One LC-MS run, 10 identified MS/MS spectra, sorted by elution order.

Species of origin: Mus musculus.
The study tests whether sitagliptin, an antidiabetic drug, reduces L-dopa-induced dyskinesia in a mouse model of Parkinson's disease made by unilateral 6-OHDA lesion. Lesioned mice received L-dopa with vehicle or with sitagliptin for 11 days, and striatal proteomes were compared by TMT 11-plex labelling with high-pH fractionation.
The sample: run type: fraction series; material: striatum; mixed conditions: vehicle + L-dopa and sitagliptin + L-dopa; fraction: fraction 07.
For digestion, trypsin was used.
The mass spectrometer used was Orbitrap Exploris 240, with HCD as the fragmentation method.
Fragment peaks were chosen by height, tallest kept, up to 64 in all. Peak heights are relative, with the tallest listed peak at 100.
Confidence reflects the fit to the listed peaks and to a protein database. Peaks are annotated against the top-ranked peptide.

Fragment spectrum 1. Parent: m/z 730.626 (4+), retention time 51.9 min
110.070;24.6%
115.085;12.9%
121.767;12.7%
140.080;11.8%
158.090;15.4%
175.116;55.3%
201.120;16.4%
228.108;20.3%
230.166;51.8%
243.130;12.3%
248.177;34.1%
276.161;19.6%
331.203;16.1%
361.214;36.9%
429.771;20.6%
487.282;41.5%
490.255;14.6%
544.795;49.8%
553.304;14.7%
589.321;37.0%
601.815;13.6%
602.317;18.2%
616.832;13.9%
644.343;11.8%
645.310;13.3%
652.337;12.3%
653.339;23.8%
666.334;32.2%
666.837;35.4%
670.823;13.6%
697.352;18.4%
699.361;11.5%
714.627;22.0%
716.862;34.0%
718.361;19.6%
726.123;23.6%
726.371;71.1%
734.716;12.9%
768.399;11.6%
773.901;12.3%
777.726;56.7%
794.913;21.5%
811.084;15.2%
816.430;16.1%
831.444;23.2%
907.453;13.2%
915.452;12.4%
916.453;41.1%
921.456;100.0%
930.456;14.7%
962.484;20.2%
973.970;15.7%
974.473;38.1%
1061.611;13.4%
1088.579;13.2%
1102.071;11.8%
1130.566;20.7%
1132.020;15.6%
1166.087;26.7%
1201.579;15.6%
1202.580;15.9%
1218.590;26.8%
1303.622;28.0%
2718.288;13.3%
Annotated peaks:
* 175.116 = y1 +R
* 361.214 = y3 +VS
* 490.255 = y4 +E
* 589.321 = y5 +V
* 718.361 = y6 +E
* 831.444 = y7 +I
* 962.484 = y8 +M
* 1218.590 = y10 +QQ
* 794.913 = y13^2 +TLR
* 916.453 = y15^2 +NE
* 973.970 = y16^2 +D
* 429.771 = b4^2
* 487.282 = b5^2 +D
* 1088.579 = b6 +D
* 544.795 = b6^2
* 601.815 = b7^2 +N
* 666.334 = b8^2 +E
* 716.862 = b9^2 +T
* 653.339 = b13^3
* 734.716 = b15^3 +MI
* 1166.087 = b16^2 +E
* 777.726 = b16^3
* 158.090 = y1-NH3
* 1201.579 = y10-NH3
* 907.453 = y15-H2O^2
* 726.123 = precursor-H2O^4
* 726.371 = precursor-NH3^4
* 243.130 = internal IE
* 230.166 = tag ion
* 602.317 = b7^2 M+1
* 666.837 = b8^2 M+1
* 1202.580 = y10-NH3 M+1
Peptide matches: {"(tmt)-AK(tmt)AEDDNETLRQQMIEVEVSR": 0.99}
PTMs: a TMT 6/10/11-plex tag on the N-terminus and a TMT 6/10/11-plex tag on K2
Backbone bonds with an ion: 14 of 20

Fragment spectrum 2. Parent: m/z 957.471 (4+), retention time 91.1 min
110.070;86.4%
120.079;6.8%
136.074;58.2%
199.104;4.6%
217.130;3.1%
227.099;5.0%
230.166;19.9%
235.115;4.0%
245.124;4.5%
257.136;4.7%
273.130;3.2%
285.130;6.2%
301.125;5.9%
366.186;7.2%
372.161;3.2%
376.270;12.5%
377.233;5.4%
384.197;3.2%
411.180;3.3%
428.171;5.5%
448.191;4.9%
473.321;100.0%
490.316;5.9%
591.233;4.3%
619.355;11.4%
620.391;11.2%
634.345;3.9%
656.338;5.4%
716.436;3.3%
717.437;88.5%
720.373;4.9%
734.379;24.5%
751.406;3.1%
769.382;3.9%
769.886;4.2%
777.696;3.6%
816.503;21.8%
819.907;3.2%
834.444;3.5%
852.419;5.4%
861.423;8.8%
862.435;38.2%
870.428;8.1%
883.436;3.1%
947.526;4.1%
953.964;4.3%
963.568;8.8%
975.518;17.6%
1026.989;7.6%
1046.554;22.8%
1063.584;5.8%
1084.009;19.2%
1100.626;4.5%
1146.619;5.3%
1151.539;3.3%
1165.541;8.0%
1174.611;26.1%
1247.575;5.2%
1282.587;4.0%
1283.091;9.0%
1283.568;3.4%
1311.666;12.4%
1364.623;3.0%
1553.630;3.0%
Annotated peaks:
* 376.270 = y1 +K(tmt)
* 473.321 = y2 +P
* 620.391 = y3 +F
* 717.437 = y4 +P
* 816.503 = y5 +V
* 963.568 = y6 +F
* 1100.626 = y7 +H
* 377.233 = b1 +(tmt)-F
* 490.316 = b2 +L
* 619.355 = b3 +E
* 734.379 = b4 +D
* 862.435 = b5 +Q
* 975.518 = b6 +I
* 1046.554 = b7 +A
* 1174.611 = b8 +Q
* 1311.666 = b9 +H
* 656.338 = b9^2
* 769.382 = b11^2 +PE
* 819.907 = b12^2 +T
* 870.428 = b13^2 +T
* 1026.989 = b16^2 +PSE
* 1084.009 = b17^2 +N
* 1165.541 = b18^2 +Y
* 1282.587 = b20^2 +YA
* 861.423 = b13-H2O^2
* 953.964 = b15-NH3^2
* 834.444 = a5
* 947.526 = a6
* 1146.619 = a8
* 199.104 = internal TP
* 217.130 = internal PF-CO
* 227.099 = internal PE
* 235.115 = internal HP
* 245.124 = internal PF
* 257.136 = internal HF-CO
* 273.130 = internal YH-CO
* 285.130 = internal HF
* 301.125 = internal YH
* 372.161 = internal AYH
* 384.197 = internal HFV
* 428.171 = internal PSEN
* 448.191 = internal YHF
* 591.233 = internal PSENY
* 110.070 = immonium H
* 120.079 = immonium F
* 136.074 = immonium Y
* 230.166 = tag ion
* 769.886 = b11^2 M+1
* 1283.091 = b20^2 M+1
Peptide matches: {"(tmt)-FLEDQIAQHPETTPSENYYAYHFVPFPK(tmt)": 0.99}
PTMs: a TMT 6/10/11-plex tag on the N-terminus and a TMT 6/10/11-plex tag on K28
Backbone bonds with an ion: 23 of 27

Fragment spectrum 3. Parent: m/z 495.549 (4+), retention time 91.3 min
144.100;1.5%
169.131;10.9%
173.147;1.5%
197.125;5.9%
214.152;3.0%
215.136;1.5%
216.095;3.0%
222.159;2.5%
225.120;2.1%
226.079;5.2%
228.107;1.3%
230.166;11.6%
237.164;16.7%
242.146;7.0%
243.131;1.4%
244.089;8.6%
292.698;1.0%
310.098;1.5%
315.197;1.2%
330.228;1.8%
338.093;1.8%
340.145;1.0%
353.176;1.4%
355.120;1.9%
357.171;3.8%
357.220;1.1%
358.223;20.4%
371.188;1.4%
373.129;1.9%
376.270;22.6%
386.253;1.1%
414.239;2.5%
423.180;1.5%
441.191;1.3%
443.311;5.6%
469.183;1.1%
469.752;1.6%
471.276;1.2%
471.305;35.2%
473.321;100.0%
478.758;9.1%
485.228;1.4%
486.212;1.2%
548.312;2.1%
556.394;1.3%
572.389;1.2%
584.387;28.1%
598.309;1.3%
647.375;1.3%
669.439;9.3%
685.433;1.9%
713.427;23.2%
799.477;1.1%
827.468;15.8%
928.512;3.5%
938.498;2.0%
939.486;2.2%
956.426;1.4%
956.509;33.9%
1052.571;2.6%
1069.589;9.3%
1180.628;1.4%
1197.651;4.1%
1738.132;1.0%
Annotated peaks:
* 376.270 = y1 +K(tmt)
* 473.321 = y2 +P
* 237.164 = y2^2
* 572.389 = y3 +V
* 669.439 = y4 +P
* 358.223 = b1 +(tmt)-Q
* 471.305 = b2 +I
* 584.387 = b3 +L
* 713.427 = b4 +E
* 827.468 = b5 +N
* 956.509 = b6 +E
* 1069.589 = b7 +L
* 1197.651 = b8 +Q
* 938.498 = b6-H2O
* 939.486 = b6-NH3
* 1052.571 = b7-NH3
* 1180.628 = b8-NH3
* 330.228 = a1
* 443.311 = a2
* 556.394 = a3
* 685.433 = a4
* 799.477 = a5
* 928.512 = a6
* 169.131 = internal PV-CO
* 197.125 = internal PV
* 214.152 = internal LQ-CO
* 215.136 = internal LE-CO
* 216.095 = internal EN-CO
* 225.120 = internal LE-H2O
* 226.079 = internal EN-H2O
* 242.146 = internal LQ
* 243.131 = internal LE
* 244.089 = internal EN
* 353.176 = internal ELQ-H2O
* 355.120 = internal ENE-H2O
* 357.171 = internal LEN
* 371.188 = internal ELQ
* 373.129 = internal ENE
* 485.228 = internal NELQ
* 486.212 = internal LENE
* 230.166 = tag ion
Peptide matches: {"(tmt)-QILENELQIPVPK(tmt)": 0.99}
PTMs: a TMT 6/10/11-plex tag on the N-terminus and a TMT 6/10/11-plex tag on K13
Backbone bonds with an ion: 12 of 12

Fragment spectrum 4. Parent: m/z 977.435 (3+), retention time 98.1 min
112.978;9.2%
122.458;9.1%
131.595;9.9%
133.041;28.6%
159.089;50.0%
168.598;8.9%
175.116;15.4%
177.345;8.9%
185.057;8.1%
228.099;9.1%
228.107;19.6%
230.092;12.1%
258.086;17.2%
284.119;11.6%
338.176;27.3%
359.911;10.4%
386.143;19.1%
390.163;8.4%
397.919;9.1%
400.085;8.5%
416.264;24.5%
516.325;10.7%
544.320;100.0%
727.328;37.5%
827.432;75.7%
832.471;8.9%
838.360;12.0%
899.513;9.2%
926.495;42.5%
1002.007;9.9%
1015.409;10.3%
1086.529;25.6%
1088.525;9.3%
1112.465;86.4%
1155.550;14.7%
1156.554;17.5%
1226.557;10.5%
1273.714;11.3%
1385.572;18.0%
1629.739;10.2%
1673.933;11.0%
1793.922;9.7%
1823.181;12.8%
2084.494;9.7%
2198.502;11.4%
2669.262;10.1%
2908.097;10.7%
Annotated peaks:
* 175.116 = y1 +R
* 338.176 = y2 +Y
* 727.328 = y5 +PYE
* 1015.409 = y7 +C(cam)Q
* 1112.465 = y8 +P
* 1385.572 = y10 +C(cam)I
* 416.264 = b2 +(tmt)-SV
* 544.320 = b3 +Q
* 827.432 = b6 +PGE
* 926.495 = b7 +V
* 1086.529 = b8 +C(cam)
* 838.360 = y6-NH3
* 516.325 = a3
* 230.092 = internal PC(cam)-CO
* 258.086 = internal PC(cam)
* 284.119 = internal PGE
* 386.143 = internal PC(cam)Q
* 133.041 = immonium C(cam)
* 159.089 = immonium W
Peptide matches: {"(tmt)-SVQPGEVC(cam)C(cam)WLC(cam)IPC(cam)QPYEYR": 0.90}
PTMs: a TMT 6/10/11-plex tag on the N-terminus, carbamidomethylation on C8, carbamidomethylation on C9, carbamidomethylation on C12 and carbamidomethylation on C15
Backbone bonds with an ion: 11 of 20

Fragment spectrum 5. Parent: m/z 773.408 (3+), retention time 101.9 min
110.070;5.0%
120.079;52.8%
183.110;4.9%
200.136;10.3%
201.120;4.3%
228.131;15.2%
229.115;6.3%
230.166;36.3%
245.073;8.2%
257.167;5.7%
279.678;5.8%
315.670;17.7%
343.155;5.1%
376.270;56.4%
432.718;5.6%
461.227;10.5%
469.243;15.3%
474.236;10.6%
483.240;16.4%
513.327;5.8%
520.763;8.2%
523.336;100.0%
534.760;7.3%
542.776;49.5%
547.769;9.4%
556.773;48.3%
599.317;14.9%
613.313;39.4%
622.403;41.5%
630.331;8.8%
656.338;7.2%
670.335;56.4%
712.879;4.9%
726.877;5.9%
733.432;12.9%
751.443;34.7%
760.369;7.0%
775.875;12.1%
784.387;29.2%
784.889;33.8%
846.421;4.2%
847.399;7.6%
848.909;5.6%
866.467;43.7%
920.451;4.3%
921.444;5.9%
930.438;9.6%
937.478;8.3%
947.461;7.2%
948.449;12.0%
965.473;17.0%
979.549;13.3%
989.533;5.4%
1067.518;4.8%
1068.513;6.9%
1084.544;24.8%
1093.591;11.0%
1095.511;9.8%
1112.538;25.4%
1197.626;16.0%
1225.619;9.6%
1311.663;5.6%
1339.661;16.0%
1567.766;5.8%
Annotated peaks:
* 376.270 = y1 +K(tmt)
* 523.336 = y2 +F
* 622.403 = y3 +V
* 751.443 = y4 +E
* 866.467 = y5 +D
* 979.549 = y6 +L
* 1093.591 = y7 +N
* 630.331 = b3 +(tmt)-ERD
* 315.670 = b3^2
* 432.718 = b5^2 +FS
* 965.473 = b6 +T
* 483.240 = b6^2
* 1112.538 = b7 +F
* 556.773 = b7^2
* 1225.619 = b8 +L
* 613.313 = b8^2
* 1339.661 = b9 +N
* 670.335 = b9^2
* 726.877 = b10^2 +L
* 1567.766 = b11 +D
* 784.387 = b11^2
* 848.909 = b12^2 +E
* 733.432 = y4-H2O
* 760.369 = b4-NH3
* 846.421 = b5-H2O
* 847.399 = b5-NH3
* 947.461 = b6-H2O
* 948.449 = b6-NH3
* 474.236 = b6-H2O^2
* 1095.511 = b7-NH3
* 547.769 = b7-H2O^2
* 775.875 = b11-NH3^2
* 937.478 = a6
* 1084.544 = a7
* 1197.626 = a8
* 1311.663 = a9
* 200.136 = internal LN-CO
* 201.120 = internal LD-CO
* 228.131 = internal LN
* 229.115 = internal LD
* 245.073 = internal DE
* 343.155 = internal NLD
* 120.079 = immonium F
* 230.166 = tag ion
* 784.889 = b11^2 M+1
Peptide matches: {"(tmt)-ERDFSTFLNLDEVFK(tmt)": 0.98}
PTMs: a TMT 6/10/11-plex tag on the N-terminus and a TMT 6/10/11-plex tag on K15
Backbone bonds with an ion: 11 of 14

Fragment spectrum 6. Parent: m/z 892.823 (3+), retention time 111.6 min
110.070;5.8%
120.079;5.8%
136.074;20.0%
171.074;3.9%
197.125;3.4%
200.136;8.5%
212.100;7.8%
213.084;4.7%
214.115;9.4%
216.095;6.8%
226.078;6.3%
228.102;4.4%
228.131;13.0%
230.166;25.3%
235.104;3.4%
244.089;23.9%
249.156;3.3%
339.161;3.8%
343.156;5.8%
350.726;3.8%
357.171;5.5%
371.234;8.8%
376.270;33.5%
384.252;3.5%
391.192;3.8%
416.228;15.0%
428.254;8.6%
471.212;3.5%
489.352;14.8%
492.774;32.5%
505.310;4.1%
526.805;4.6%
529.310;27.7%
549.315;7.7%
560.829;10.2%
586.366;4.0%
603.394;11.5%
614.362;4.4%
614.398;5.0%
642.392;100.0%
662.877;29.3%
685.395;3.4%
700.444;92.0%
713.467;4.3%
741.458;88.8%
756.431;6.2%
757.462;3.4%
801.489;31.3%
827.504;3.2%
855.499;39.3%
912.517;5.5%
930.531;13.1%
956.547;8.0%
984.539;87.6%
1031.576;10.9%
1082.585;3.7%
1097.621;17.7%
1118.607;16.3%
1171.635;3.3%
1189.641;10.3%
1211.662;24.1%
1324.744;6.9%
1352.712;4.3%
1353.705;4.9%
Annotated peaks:
* 376.270 = y1 +K(tmt)
* 489.352 = y2 +L
* 603.394 = y3 +N
* 700.444 = y4 +P
* 350.726 = y4^2
* 801.489 = y5 +T
* 930.531 = y6 +E
* 1031.576 = y7 +T
* 1118.607 = y8 +S
* 1189.641 = y9 +A
* 1352.712 = y10 +Y
* 416.228 = b2 +(tmt)-AD
* 529.310 = b3 +L
* 642.392 = b4 +L
* 741.458 = b5 +V
* 855.499 = b6 +N
* 984.539 = b7 +E
* 1097.621 = b8 +I
* 1211.662 = b9 +N
* 1324.744 = b10 +L
* 586.366 = y3-NH3
* 912.517 = y6-H2O
* 1171.635 = y9-H2O
* 614.398 = a4
* 713.467 = a5
* 827.504 = a6
* 956.547 = a7
* 200.136 = internal IN-CO
* 212.100 = internal PN
* 214.115 = internal VN
* 216.095 = internal NE-CO
* 226.078 = internal NE-H2O
* 228.131 = internal IN
* 235.104 = internal YA
* 244.089 = internal NE
* 339.161 = internal NEI-H2O
* 343.156 = internal VNE
* 357.171 = internal NEI
* 391.192 = internal NLY
* 471.212 = internal NEIN
* 136.074 = immonium Y
* 230.166 = tag ion
* 1353.705 = y10 M+1
Peptide matches: {"(tmt)-ADLLVNEINLYASTETPNLK(tmt)": 0.99}
PTMs: a TMT 6/10/11-plex tag on the N-terminus and a TMT 6/10/11-plex tag on K20
Backbone bonds with an ion: 18 of 19

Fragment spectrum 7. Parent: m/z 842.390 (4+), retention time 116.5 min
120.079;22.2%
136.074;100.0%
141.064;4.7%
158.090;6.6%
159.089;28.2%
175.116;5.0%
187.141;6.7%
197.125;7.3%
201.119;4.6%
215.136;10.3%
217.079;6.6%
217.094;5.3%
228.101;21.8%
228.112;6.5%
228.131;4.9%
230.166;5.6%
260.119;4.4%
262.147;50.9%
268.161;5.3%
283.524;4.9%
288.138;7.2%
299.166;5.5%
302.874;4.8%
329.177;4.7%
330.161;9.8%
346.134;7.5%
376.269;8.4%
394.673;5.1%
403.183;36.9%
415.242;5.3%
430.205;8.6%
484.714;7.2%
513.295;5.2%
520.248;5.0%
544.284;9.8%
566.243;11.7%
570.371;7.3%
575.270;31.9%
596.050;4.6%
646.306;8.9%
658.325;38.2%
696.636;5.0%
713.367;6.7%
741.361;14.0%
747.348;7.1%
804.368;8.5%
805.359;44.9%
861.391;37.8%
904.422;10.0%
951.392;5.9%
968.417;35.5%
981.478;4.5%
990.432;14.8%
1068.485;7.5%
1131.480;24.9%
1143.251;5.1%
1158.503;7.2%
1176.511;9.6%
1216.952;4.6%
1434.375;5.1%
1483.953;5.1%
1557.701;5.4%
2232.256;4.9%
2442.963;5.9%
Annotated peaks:
* 175.116 = y1 +R
* 262.147 = y2 +S
* 575.270 = y5 +PTD
* 288.138 = y5^2
* 646.306 = y6 +A
* 747.348 = y7 +T
* 804.368 = y8 +G
* 861.391 = y9 +G
* 990.432 = y10 +E
* 1176.511 = y11 +W
* 415.242 = b2 +(tmt)-NA
* 544.284 = b3 +E
* 658.325 = b4 +N
* 805.359 = b5 +M(ox)
* 968.417 = b6 +Y
* 1131.480 = b7 +Y
* 158.090 = y1-NH3
* 1158.503 = y11-H2O
* 1557.701 = y15-H2O
* 741.361 = b5-CH4SO
* 904.422 = b6-CH4SO
* 951.392 = b6-NH3
* 187.141 = internal LT-CO
* 197.125 = internal LT-H2O
* 215.136 = internal LT
* 217.079 = internal SE
* 228.131 = internal LN
* 299.166 = internal LNA
* 329.177 = internal TLN
* 330.161 = internal SEL
* 120.079 = immonium F
* 136.074 = immonium Y
* 159.089 = immonium W
* 230.166 = tag ion
Peptide matches: {"(tmt)-NAENM(ox)YYFSELALTLNAWEGGTAPTDSR": 0.90}
PTMs: a TMT 6/10/11-plex tag on the N-terminus and oxidation on M5
Backbone bonds with an ion: 15 of 27

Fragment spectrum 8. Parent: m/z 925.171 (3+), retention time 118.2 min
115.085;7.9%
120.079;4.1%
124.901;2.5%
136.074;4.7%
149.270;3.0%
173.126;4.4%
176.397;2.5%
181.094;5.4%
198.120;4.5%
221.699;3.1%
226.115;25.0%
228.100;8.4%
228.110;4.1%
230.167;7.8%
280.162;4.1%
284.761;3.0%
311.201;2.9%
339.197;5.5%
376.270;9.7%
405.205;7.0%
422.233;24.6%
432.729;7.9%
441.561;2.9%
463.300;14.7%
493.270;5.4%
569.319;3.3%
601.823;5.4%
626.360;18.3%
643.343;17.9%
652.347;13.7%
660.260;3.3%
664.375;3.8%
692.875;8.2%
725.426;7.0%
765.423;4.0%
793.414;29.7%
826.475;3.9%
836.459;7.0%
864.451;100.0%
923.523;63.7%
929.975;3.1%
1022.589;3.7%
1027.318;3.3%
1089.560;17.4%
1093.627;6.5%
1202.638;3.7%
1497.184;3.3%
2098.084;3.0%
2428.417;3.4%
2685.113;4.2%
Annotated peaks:
* 376.270 = y1 +K(tmt)
* 463.300 = y2 +S
* 626.360 = y3 +Y
* 725.426 = y4 +V
* 826.475 = y5 +T
* 923.523 = y6 +P
* 1022.589 = y7 +V
* 1093.627 = y8 +A
* 664.375 = b4
* 793.414 = b5 +E
* 864.451 = b6 +A
* 1089.560 = b8 +PQ
* 1202.638 = b9 +I
* 765.423 = a5
* 836.459 = a6
* 198.120 = internal PQ-CO
* 226.115 = internal PQ
* 339.197 = internal PQI
* 120.079 = immonium F
* 136.074 = immonium Y
* 230.167 = tag ion
Peptide matches: {"(tmt)-FLSSEAPQITVFMAVPTVYSK(tmt)": 0.99}
PTMs: a TMT 6/10/11-plex tag on the N-terminus and a TMT 6/10/11-plex tag on K21
Backbone bonds with an ion: 13 of 20

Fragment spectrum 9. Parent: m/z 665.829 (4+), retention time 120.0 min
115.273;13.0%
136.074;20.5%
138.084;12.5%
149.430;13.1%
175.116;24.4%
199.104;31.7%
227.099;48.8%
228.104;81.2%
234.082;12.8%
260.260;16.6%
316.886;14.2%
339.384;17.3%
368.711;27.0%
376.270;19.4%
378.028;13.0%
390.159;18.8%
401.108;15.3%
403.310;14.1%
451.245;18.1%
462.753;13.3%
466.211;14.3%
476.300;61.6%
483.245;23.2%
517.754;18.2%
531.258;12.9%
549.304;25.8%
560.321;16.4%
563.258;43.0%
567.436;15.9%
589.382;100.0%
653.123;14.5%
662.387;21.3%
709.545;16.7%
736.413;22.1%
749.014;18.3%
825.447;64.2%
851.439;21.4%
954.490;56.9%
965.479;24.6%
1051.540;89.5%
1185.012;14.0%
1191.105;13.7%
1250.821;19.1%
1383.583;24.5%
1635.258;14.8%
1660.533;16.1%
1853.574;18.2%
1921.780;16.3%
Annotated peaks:
* 175.116 = y1 +R
* 549.304 = y4 +NFI
* 662.387 = y5 +L
* 825.447 = y6 +Y
* 954.490 = y7 +E
* 1051.540 = y8 +P
* 476.300 = b2 +(tmt)-VF
* 589.382 = b3 +I
* 736.413 = b4 +M(ox)
* 851.439 = b5 +D
* 965.479 = b6 +N
* 1383.583 = b9 +C(cam)EE
* 199.104 = internal PE-CO
* 227.099 = internal PE
* 390.159 = internal PEY
* 136.074 = immonium Y
Peptide matches: {"(tmt)-VFIM(ox)DNC(cam)EELIPEYLNFIR": 0.99}
PTMs: a TMT 6/10/11-plex tag on the N-terminus, oxidation on M4 and carbamidomethylation on C7
Backbone bonds with an ion: 12 of 18

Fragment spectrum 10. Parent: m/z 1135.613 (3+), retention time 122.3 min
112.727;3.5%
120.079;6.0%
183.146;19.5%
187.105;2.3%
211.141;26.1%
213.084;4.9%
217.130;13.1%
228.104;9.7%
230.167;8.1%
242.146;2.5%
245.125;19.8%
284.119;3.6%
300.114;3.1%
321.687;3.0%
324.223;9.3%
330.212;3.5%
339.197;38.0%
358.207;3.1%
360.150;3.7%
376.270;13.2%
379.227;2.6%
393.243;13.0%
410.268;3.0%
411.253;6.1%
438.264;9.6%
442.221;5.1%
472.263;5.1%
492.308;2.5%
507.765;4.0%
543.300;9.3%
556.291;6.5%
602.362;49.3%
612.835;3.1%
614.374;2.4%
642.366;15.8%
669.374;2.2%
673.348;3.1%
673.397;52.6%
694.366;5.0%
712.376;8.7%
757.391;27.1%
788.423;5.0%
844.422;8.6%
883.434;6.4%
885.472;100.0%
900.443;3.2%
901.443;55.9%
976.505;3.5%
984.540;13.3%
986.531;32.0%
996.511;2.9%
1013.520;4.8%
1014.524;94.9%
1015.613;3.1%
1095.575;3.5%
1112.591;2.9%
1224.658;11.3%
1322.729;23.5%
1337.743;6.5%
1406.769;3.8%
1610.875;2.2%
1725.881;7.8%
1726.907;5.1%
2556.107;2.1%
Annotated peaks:
* 376.270 = y1 +K(tmt)
* 602.362 = y3 +PE
* 673.397 = y4 +A
* 788.423 = y5 +D
* 885.472 = y6 +P
* 984.540 = y7 +V
* 1112.591 = y8 +Q
* 1322.729 = y10 +PL
* 472.263 = b3 +(tmt)-GGQ
* 543.300 = b4 +A
* 642.366 = b5 +V
* 757.391 = b6 +D
* 844.422 = b7 +S
* 901.443 = b8 +G
* 1014.524 = b9 +I
* 1224.658 = b11 +PL
* 1337.743 = b12 +L
* 1610.875 = b15 +SVS
* 1725.881 = b16 +D
* 1095.575 = y8-NH3
* 883.434 = b8-H2O
* 996.511 = b9-H2O
* 1406.769 = b13-H2O
* 614.374 = a5
* 986.531 = a9
* 183.146 = internal IP-CO
* 187.105 = internal SV
* 211.141 = internal IP
* 213.084 = internal DP
* 217.130 = internal PF-CO
* 242.146 = internal LQ
* 245.125 = internal PF
* 284.119 = internal PDA
* 300.114 = internal SDP
* 324.223 = internal IPL
* 339.197 = internal PLQ
* 358.207 = internal PFI
* 360.150 = internal DPF
* 411.253 = internal PLLS
* 438.264 = internal PLQV
* 120.079 = immonium F
* 230.167 = tag ion
Peptide matches: {"(tmt)-GGQAVDSGIPLLSVSDPFIPLQVPDAPEK(tmt)": 0.99}
PTMs: a TMT 6/10/11-plex tag on the N-terminus and a TMT 6/10/11-plex tag on K29
Backbone bonds with an ion: 19 of 28